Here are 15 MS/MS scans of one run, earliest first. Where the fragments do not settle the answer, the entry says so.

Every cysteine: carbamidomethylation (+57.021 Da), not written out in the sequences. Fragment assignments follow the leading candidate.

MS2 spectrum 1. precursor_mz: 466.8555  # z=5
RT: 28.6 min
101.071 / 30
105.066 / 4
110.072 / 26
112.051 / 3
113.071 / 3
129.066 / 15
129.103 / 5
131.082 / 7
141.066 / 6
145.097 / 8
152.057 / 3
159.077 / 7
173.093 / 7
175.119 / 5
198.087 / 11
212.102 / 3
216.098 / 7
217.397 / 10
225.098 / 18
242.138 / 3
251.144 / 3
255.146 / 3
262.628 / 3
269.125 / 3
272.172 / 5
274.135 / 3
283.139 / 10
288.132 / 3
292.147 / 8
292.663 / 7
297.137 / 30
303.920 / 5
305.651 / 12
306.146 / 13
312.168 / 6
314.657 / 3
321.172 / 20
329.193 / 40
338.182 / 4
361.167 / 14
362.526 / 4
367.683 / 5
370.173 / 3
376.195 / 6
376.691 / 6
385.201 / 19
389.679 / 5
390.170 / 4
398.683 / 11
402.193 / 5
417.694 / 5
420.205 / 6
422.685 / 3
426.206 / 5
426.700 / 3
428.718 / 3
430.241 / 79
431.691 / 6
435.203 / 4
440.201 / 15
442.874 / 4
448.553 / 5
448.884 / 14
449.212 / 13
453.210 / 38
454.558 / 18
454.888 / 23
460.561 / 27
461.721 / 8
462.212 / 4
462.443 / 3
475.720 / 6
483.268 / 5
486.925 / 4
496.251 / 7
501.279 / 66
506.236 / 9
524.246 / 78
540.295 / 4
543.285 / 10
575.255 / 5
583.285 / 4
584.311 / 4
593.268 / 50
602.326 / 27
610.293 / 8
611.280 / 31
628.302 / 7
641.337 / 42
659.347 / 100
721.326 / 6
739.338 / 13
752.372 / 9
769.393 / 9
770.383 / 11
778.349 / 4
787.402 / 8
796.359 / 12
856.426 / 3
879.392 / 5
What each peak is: none made
Top hit: no peptide assigned

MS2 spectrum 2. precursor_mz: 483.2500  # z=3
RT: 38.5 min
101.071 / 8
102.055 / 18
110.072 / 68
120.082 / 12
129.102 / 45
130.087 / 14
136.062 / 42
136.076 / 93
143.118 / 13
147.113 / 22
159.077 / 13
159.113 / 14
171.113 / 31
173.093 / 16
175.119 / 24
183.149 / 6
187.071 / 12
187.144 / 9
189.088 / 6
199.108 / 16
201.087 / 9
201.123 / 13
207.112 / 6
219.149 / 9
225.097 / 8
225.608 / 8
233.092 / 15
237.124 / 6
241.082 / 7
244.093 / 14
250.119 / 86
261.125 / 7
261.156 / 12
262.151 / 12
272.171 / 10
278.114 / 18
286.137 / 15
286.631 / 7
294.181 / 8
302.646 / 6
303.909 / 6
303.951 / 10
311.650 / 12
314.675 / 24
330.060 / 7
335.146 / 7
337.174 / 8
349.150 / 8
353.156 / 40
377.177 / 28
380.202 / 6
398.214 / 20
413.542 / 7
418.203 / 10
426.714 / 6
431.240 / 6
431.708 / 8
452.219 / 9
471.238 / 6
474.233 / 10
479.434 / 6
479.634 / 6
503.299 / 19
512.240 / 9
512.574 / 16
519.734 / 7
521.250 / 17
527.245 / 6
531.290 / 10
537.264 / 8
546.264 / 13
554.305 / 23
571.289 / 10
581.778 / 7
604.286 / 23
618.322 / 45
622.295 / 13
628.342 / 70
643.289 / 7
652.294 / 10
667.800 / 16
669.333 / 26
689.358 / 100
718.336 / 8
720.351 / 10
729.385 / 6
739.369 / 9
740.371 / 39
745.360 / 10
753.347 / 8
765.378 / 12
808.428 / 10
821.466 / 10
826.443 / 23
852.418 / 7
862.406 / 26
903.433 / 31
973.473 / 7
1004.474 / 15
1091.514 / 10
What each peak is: 175.119 (y_1 +R), 418.203 (y_3 +QN(deam)), 531.290 (y_4 +L), 628.342 (y_5 +P), 314.675 (y_5^2+), 729.385 (y_6 +T), 826.443 (y_7 +P), 225.097 (b_2 +HS), 353.156 (b_3 +Q), 225.608 (b_4^2+ +P), 521.250 (b_5 +A), 261.125 (b_5^2+), 622.295 (b_6 +T), 311.650 (b_6^2+), 808.428 (y_7-H2O), 335.146 (b_3-H2O), 604.286 (b_6-H2O), 302.646 (b_6-H2O^2+), 571.289 (b_11-NH3^2+), 101.071 (Q immonium), 110.072 (H immonium)
Top hit: HSQPATPTPLQN(deam)R
Probability: 95%

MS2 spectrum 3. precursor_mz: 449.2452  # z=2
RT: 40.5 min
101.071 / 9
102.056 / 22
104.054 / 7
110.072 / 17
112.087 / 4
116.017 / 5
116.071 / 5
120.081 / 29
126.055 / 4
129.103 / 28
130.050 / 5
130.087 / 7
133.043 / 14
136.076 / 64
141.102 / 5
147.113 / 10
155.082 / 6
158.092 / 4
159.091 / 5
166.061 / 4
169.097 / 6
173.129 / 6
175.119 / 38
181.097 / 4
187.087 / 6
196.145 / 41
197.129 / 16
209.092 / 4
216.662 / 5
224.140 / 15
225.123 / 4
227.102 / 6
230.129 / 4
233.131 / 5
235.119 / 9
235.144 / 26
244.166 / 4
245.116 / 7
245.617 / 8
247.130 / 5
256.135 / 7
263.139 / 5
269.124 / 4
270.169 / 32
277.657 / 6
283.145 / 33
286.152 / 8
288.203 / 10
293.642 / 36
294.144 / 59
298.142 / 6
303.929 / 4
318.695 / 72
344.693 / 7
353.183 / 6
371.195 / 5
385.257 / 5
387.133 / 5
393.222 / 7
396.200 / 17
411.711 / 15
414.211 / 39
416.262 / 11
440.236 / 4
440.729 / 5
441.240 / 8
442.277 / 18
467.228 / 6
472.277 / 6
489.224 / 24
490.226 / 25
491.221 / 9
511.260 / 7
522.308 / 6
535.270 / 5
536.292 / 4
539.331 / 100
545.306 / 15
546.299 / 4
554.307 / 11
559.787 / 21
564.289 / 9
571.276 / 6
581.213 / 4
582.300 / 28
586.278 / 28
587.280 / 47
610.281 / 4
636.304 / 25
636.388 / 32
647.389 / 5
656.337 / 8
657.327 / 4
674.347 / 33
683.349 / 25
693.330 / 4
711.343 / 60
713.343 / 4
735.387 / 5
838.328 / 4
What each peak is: none made
Top hit: no reliable match

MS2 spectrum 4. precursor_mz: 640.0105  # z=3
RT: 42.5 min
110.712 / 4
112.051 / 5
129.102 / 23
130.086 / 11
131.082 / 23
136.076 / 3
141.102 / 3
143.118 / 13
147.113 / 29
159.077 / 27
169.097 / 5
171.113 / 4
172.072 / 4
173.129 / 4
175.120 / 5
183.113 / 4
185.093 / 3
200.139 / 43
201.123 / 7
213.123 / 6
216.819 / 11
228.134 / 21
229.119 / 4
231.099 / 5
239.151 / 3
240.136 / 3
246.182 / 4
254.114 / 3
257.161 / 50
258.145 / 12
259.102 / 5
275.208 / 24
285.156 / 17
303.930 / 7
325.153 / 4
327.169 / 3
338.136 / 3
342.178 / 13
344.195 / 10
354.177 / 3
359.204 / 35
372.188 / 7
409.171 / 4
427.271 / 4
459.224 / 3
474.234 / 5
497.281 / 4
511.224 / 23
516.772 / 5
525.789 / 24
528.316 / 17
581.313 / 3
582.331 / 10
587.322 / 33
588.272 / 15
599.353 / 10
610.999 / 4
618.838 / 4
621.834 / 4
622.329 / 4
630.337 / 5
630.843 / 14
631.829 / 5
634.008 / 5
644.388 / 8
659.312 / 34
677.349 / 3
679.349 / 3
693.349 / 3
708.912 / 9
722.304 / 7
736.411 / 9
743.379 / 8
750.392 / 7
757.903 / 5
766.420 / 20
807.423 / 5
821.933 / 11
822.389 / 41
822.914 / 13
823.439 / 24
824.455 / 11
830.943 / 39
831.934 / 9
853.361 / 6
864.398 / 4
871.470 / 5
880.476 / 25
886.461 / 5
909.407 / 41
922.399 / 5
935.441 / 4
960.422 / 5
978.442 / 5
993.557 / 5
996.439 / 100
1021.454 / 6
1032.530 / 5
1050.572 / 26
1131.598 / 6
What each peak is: none made
Top hit: no peptide assigned

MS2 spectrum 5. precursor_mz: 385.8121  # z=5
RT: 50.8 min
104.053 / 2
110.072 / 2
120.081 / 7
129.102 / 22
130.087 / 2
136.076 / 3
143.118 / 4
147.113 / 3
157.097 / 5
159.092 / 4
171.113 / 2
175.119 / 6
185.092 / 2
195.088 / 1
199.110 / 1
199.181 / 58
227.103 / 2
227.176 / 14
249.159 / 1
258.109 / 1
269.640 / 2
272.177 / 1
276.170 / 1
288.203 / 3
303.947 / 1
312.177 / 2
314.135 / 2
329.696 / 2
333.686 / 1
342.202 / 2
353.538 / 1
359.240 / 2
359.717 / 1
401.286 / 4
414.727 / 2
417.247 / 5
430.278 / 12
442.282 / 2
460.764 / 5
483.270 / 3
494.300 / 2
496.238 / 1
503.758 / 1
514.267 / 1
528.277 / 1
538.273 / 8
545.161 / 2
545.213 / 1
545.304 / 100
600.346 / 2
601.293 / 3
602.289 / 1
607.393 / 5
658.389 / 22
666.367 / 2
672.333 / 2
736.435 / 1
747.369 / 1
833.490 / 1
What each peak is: 175.119 (y_1 +R), 312.177 (y_2 +H), 538.273 (y_4 +PE), 269.640 (y_4^2+), 666.367 (y_5 +K), 333.686 (y_5^2+), 483.270 (y_7^2+ +WL), 227.176 (b_2 +LL), 414.727 (b_8^2+), 199.181 (a_2), 104.053 (M immonium), 110.072 (H immonium), 159.092 (W immonium)
Top hit: LLGHHVNGMWLKPEHR with an M+1 precursor
Probability: 80%

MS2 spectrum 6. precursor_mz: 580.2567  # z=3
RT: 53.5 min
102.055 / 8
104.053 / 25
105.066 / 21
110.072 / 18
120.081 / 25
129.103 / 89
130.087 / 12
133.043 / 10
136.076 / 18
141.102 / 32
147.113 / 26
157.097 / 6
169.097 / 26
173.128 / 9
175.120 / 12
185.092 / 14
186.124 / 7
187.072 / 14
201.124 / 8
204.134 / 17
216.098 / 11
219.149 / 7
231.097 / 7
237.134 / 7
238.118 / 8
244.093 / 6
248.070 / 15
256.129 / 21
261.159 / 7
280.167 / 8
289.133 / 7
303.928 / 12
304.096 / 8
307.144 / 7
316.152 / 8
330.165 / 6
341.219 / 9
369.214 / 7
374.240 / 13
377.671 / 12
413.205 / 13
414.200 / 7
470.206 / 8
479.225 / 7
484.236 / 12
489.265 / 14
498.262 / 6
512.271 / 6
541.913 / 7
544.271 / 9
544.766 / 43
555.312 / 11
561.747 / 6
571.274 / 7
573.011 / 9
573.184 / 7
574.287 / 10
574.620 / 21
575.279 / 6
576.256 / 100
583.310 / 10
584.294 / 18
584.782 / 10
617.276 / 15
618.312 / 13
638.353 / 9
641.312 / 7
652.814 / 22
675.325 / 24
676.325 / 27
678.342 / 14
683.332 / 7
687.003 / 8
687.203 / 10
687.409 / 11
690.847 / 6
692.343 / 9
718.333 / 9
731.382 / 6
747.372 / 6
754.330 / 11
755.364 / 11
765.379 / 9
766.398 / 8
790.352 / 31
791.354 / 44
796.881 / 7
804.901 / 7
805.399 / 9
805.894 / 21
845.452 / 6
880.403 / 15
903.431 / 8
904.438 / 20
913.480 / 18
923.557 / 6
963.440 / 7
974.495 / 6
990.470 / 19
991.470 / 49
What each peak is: 147.113 (y_1 +K), 307.144 (y_2 +C), 470.206 (y_3 +Y), 617.276 (y_4 +F), 754.330 (y_5 +H), 377.671 (y_5^2+), 498.262 (y_7^2+ +KI), 652.814 (y_10^2+ +HGD), 718.333 (y_11^2+ +M), 479.225 (y_11^3+), 541.913 (y_13^3+ +GM), 304.096 (b_3 +N(deam)GM), 561.747 (b_10^2+), 129.103 (y_1-H2O), 130.087 (y_1-NH3), 289.133 (y_2-H2O), 575.279 (y_9-H2O^2+), 104.053 (M immonium), 110.072 (H immonium), 120.081 (F immonium), 133.043 (C(cam) immonium), 136.076 (Y immonium)
Top hit: N(deam)GMMHGDKIHFYCK
Probability: 95%

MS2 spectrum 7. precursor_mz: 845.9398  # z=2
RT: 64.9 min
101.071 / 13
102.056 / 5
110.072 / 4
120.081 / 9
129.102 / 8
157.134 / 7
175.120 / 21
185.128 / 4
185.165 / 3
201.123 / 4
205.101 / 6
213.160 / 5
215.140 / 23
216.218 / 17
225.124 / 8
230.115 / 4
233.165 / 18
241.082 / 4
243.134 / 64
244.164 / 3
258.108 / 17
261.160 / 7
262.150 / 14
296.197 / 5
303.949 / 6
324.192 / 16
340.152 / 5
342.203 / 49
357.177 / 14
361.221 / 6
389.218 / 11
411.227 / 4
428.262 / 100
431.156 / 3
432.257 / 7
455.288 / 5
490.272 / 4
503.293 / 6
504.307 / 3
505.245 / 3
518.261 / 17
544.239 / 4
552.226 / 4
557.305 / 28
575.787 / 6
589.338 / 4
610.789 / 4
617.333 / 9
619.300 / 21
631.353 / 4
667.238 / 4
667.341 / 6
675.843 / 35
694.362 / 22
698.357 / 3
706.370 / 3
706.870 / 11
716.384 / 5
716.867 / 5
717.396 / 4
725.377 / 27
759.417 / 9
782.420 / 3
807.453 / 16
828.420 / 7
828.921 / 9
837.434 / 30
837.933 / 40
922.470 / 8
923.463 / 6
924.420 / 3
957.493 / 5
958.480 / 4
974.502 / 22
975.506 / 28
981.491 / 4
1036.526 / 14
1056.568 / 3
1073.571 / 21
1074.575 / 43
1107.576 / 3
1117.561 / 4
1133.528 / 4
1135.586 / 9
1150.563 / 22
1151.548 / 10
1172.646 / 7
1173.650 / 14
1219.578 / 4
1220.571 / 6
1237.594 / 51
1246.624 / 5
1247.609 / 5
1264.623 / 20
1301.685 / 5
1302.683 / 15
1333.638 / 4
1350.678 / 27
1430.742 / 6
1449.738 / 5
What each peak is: 175.120 (y_1 +R), 262.150 (y_2 +S), 361.221 (y_3 +V), 432.257 (y_4 +A), 503.293 (y_5 +A), 631.353 (y_6 +Q), 759.417 (y_7 +Q), 974.502 (y_9 +QS), 1073.571 (y_10 +V), 1172.646 (y_11 +V), 1301.685 (y_12 +E), 261.160 (b_2 +FI), 389.218 (b_3 +Q), 518.261 (b_4 +E), 617.333 (b_5 +V), 828.420 (y_8-H2O), 706.370 (y_13-H2O^2+), 706.870 (y_13-NH3^2+), 233.165 (a_2), 589.338 (a_5), 101.071 (Q immonium), 102.056 (E immonium), 120.081 (F immonium), 975.506 (y_9 M+1), 1074.575 (y_10 M+1), 1173.650 (y_11 M+1), 1302.683 (y_12 M+1)
Top hit: FIQEVVQSQQAAVSR with an M+1 precursor
Probability: 90%

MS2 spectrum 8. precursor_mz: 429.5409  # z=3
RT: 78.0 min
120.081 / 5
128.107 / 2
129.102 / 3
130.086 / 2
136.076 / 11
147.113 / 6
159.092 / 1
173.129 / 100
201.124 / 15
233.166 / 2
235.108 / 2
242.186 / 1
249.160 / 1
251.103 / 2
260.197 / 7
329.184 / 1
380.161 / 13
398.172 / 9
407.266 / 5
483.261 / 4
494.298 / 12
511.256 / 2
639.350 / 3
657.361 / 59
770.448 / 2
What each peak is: 120.081 (F immonium), 159.092 (W immonium)
Top hit: LTQFHFHWGN
Probability: 55%

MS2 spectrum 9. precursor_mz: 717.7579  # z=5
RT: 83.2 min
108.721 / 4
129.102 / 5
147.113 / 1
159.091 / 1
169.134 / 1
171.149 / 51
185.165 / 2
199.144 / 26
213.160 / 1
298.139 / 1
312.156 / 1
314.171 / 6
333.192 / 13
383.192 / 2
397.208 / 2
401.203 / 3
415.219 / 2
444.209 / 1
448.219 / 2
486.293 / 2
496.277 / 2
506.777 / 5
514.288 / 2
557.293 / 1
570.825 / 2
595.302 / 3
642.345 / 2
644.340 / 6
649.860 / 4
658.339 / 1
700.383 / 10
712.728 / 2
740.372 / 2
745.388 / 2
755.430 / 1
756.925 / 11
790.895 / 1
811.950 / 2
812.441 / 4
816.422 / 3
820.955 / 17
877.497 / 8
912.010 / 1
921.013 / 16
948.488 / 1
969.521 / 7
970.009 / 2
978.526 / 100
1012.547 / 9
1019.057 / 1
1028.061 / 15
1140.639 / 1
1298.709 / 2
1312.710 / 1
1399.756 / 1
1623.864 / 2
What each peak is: 740.372 (y_12^2+), 790.895 (y_13^2+ +T), 948.488 (y_16^2+ +TTI), 213.160 (b_2 +IV), 185.165 (a_2), 159.091 (W immonium)
Top hit: IVQTYHVNMAGTNPYTTITPQEIN(deam)GKWDHVR
Probability: 60%

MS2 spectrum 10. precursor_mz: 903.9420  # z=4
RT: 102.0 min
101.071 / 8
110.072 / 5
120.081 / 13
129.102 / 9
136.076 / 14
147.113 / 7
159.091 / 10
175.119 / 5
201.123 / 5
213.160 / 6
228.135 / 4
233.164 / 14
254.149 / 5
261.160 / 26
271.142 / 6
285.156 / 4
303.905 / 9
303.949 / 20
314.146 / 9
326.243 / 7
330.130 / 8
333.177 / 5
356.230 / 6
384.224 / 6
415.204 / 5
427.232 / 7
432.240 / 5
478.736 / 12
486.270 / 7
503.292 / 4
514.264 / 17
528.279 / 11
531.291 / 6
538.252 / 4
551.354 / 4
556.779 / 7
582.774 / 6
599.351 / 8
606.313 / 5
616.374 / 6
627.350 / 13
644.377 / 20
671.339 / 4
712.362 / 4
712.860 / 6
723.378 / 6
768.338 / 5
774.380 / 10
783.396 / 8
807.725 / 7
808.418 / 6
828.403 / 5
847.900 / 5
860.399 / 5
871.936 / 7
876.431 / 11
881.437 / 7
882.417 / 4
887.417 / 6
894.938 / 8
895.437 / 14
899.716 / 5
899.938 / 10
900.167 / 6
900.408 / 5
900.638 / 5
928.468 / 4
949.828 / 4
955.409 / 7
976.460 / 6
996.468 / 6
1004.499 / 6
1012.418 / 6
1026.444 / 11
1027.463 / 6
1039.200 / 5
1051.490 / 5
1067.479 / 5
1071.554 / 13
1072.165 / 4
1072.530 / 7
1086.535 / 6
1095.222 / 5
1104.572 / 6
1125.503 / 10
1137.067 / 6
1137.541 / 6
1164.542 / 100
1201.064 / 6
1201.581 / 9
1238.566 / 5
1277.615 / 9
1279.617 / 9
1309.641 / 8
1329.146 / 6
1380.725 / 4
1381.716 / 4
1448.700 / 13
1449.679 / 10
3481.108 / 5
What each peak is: none made
Top hit: unassigned

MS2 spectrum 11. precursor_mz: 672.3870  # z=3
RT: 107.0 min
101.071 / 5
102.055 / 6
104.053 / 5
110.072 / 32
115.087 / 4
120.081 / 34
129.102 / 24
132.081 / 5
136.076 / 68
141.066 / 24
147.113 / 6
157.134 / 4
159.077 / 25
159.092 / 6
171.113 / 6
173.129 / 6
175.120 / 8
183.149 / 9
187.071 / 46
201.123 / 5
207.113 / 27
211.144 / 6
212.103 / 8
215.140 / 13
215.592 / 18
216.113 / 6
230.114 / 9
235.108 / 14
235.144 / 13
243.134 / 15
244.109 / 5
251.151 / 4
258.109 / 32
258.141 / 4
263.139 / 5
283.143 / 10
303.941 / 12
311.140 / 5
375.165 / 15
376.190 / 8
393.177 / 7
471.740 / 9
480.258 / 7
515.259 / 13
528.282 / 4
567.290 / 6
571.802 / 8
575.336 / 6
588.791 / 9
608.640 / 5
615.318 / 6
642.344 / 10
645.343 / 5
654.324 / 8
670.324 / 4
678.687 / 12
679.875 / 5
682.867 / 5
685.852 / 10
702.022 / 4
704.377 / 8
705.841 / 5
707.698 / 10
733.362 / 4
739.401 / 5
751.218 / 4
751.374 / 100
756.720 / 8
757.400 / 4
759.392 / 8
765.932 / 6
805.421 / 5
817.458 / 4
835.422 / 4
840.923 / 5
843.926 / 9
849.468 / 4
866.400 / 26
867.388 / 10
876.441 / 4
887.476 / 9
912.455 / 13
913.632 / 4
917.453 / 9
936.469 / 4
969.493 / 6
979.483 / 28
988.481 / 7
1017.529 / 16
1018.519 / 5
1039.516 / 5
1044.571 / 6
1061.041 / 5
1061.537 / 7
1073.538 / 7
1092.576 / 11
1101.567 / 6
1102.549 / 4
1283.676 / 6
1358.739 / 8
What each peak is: 147.113 (y_1 +K), 575.336 (y_5), 704.377 (y_6 +E), 817.458 (y_7 +I), 1358.739 (y_11), 679.875 (y_11^2+), 201.123 (b_2 +LS), 129.102 (y_1-H2O), 258.141 (y_2-H2O), 1017.529 (y_8-H2O), 173.129 (a_2), 101.071 (Q immonium), 102.055 (E immonium), 159.092 (W immonium)
Top hit: LSTQVKPLIW(diox)IESVIEK
Probability: 35%

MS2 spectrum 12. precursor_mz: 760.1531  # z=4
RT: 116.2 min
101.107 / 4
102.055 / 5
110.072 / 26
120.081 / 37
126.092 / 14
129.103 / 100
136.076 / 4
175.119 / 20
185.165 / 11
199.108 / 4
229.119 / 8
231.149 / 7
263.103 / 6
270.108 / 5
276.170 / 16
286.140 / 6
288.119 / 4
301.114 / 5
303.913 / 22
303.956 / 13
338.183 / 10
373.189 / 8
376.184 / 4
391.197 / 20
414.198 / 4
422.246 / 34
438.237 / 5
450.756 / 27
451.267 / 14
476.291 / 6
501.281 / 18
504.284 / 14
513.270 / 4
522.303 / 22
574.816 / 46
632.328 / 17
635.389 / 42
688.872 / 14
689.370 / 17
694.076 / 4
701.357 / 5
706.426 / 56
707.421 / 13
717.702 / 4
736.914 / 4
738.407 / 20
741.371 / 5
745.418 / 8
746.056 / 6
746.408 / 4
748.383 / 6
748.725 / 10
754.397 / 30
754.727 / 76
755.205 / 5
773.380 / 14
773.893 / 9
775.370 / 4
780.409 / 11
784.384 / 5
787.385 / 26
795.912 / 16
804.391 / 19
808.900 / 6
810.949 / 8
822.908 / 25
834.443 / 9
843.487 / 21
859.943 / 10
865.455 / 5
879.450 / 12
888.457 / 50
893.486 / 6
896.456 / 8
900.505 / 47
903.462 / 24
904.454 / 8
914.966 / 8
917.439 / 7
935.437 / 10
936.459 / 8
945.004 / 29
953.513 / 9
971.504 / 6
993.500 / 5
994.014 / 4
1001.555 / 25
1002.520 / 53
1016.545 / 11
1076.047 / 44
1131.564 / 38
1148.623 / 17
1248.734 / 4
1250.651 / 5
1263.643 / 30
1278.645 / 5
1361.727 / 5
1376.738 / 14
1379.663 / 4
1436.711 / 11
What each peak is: none made
Top hit: no reliable match

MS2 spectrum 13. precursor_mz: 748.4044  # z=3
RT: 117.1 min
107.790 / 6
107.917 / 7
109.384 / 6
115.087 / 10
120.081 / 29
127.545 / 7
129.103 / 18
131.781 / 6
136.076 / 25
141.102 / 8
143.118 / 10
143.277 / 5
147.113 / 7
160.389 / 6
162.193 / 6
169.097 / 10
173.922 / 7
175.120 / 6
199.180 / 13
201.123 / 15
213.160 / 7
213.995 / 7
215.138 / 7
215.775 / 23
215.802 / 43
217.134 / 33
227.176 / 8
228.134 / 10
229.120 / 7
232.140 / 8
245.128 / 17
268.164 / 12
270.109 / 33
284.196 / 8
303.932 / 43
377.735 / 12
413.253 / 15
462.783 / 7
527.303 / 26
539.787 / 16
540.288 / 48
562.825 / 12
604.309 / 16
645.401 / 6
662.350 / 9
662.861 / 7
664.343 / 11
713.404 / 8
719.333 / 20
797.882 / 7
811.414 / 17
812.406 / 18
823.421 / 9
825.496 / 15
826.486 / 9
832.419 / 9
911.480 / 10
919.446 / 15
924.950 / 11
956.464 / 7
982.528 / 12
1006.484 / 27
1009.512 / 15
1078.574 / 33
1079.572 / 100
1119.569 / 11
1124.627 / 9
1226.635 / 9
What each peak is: 175.120 (y_1 +R), 232.140 (y_2 +G), 604.309 (y_6), 719.333 (y_7 +D), 832.419 (y_8 +L), 919.446 (y_9 +S), 1006.484 (y_10 +S), 1119.569 (y_11 +L), 377.735 (b_6^2+), 825.496 (b_7 +A), 413.253 (b_7^2+), 462.783 (b_8^2+ +V), 527.303 (b_9^2+ +E), 1124.627 (b_10 +A), 562.825 (b_10^2+), 284.196 (internal-LAV)
Top hit: (carb)-RAIEKLAVEALSSLDGDLSGR
Probability: 65%
Lower-ranked matches: RAIEK(carb)LAVEALSSLDGDLSGR - 5%
The fragments leave the site open.

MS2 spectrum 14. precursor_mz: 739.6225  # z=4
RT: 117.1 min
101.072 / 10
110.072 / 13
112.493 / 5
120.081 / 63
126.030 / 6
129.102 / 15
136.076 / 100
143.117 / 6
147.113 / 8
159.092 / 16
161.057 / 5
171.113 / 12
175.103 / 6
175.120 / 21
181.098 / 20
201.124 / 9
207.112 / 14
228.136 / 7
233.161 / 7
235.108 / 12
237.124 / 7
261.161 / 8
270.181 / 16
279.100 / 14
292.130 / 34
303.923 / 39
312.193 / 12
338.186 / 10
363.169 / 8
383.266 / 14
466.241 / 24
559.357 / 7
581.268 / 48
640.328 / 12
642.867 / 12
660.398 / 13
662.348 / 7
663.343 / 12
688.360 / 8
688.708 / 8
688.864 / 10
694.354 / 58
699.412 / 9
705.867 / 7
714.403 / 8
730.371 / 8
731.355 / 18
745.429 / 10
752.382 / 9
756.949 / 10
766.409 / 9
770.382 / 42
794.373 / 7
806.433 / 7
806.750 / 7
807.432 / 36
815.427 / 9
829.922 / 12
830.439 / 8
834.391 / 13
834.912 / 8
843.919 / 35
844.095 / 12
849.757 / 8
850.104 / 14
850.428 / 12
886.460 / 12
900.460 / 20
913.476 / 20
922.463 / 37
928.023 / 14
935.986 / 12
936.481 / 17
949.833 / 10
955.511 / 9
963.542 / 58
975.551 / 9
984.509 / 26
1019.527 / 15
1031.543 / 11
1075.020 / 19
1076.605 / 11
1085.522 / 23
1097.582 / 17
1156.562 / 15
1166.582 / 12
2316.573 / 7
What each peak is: 175.120 (y_1 +R), 338.186 (y_2 +Y), 466.241 (y_3 +Q), 581.268 (y_4 +D), 694.354 (y_5 +L), 807.432 (y_6 +I), 922.463 (y_7 +D), 1085.522 (y_8 +Y), 1156.562 (y_9 +A), 662.348 (b_5), 834.391 (b_7 +GD), 663.343 (b_11^2+), 770.382 (b_13^2+ +VD), 843.919 (b_14^2+ +F), 900.460 (b_15^2+ +L), 935.986 (b_16^2+ +A), 1075.020 (b_18^2+ +YD), 834.912 (b_14-H2O^2+), 201.124 (internal-VT), 207.112 (internal-AY-CO), 235.108 (internal-AY), 261.161 (internal-FL), 279.100 (internal-YD), 292.130 (internal-QY), 101.072 (Q immonium), 120.081 (F immonium), 136.076 (Y immonium), 159.092 (W immonium), 936.481 (b_16^2+ M+1)
Top hit: RPW(kyn)FAGDKVTYVDFLAYDILDQYR
Probability: 80%

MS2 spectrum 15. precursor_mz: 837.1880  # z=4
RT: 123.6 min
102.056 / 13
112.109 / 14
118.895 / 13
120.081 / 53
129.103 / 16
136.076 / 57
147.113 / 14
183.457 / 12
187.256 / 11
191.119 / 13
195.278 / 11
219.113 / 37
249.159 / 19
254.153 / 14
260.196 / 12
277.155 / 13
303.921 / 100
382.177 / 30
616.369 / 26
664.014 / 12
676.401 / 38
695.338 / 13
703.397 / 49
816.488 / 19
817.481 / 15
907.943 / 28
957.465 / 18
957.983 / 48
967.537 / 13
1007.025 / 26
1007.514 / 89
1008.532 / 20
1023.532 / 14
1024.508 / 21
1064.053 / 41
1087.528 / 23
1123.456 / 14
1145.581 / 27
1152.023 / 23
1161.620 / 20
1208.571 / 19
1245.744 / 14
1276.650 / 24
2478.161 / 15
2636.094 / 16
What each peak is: 147.113 (y_1 +K), 260.196 (y_2 +I), 616.369 (y_6), 703.397 (y_7 +S), 816.488 (y_8 +L), 1008.532 (y_19^2+), 1087.528 (b_9), 907.943 (b_17^2+), 1152.023 (b_21^2+), 1208.571 (b_22^2+ +L), 129.103 (y_1-H2O), 102.056 (E immonium), 120.081 (F immonium)
Top hit: SKFPEHTIM(ox)AGNVVTGEMVEELILSGADIIK with an M+1 precursor
Probability: 55%
Lower-ranked matches: SKFP(ox)EHTIMAGNVVTGEMVEELILSGADIIK with an M+1 precursor - 30%
The fragments leave the site open.

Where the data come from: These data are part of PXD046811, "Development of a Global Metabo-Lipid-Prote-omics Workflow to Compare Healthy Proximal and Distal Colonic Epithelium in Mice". Sample source (organism): Mus musculus. Proximal and distal colonic epithelium of healthy wild-type mice were compared using a combined metabolomics, lipidomics and proteomics workflow. Each colon region was sampled from four mice in three biopsies each. The proteomics data are label-free. MTBE/MeOH/NH4Cl extraction; protein pellet lysed in urea, reduced, alkylated, trypsin digested, C18 desalted; nanoLC Q Exactive HF-X, DDA, positive mode. Recorded for this sample: genotype: wild type; health: healthy. Proteins were proteolysed with trypsin. Peptides were fragmented with HCD and the spectra were recorded on Q Exactive HF-X.